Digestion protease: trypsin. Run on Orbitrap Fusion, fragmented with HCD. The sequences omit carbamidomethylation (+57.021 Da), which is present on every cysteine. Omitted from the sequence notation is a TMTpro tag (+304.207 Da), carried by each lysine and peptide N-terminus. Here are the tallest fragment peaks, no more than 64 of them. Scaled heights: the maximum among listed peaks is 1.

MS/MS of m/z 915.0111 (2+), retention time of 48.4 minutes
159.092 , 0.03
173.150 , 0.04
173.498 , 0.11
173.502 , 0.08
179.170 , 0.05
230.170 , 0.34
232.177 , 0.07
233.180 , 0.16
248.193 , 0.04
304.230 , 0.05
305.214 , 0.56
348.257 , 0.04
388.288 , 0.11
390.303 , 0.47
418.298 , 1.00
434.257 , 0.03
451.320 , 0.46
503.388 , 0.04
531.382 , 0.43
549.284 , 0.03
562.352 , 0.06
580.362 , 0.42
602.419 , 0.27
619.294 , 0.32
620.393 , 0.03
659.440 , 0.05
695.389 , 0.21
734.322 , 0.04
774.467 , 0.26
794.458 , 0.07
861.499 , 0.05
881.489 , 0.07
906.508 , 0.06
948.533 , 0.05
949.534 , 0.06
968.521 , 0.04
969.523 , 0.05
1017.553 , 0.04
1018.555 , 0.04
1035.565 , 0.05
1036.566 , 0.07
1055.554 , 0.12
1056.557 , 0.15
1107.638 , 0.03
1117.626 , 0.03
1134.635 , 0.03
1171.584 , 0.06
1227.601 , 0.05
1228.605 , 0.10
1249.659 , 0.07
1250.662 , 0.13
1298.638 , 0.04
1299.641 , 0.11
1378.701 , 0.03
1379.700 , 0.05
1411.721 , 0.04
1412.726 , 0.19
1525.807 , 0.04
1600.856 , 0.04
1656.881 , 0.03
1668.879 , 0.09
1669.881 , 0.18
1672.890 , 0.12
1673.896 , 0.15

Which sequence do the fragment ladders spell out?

Precursor record: m/z 915.0111 | charge 2+ | neutral mass 1828.008 Da.

y series, C-terminal residue first, counted from water plus a proton (19.018):
y1 451.320: +432.302 = K(+304.21)
y2 580.362: +129.042 = E
y3 695.389: +115.027 = D
y4 794.458: +99.069 = V
y5 881.489: +87.031 = S
y6 968.521: +87.032 = S
y7 1055.554: +87.033 = S
y9 1227.601: +172.047 = a mass that would fit D + G
y10 1298.638: +71.037 = A
y11 1411.721: +113.083 = L/I
Subtract the last y ion from the whole peptide (MH+): 417.29 = L/I with the terminal +304.21

b ions, from the N-terminus, starting at a proton (1.007):
b1 418.298: +417.291 = L/I with the terminal +304.21
b2 531.382: +113.084 = L/I
b3 602.419: +71.037 = A
b4 659.440: +57.021 = G
b5 774.467: +115.027 = D
b6 861.499: +87.032 = S
b7 948.533: +87.034 = S
b8 1035.565: +87.032 = S
b9 1134.635: +99.070 = V
b10 1249.659: +115.024 = D
b11 1378.701: +129.042 = E
Subtracting water and the last b ion from MH+: 432.30 = K(+304.21)

The peptide that matches is ILAGDSSSVDEK, with a calculated mass of 1828.008 Da. The masses do not tell L from I, so that choice is not read from the ladders.

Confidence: almost certain, 99%
Ions assigned:
  451.32 y1 +K
  580.36 y2 +E
  695.39 y3 +D
  794.46 y4 +V
  881.49 y5 +S
  968.52 y6 +S
  1055.55 y7 +S
  1227.60 y9 +GD
  1298.64 y10 +A
  1411.72 y11 +L
  418.30 b1 +I
  531.38 b2 +L
  602.42 b3 +A
  659.44 b4 +G
  774.47 b5 +D
  861.50 b6 +S
  948.53 b7 +S
  1035.57 b8 +S
  1134.64 b9 +V
  1249.66 b10 +D
  1378.70 b11 +E
  562.35 y2-H2O
  1017.55 b8-H2O
  390.30 a1
  503.39 a2
  305.21 intact tag
  969.52 y6 isotope
  1018.56 b8-H2O isotope
  1056.56 y7 isotope
  1379.70 b11 isotope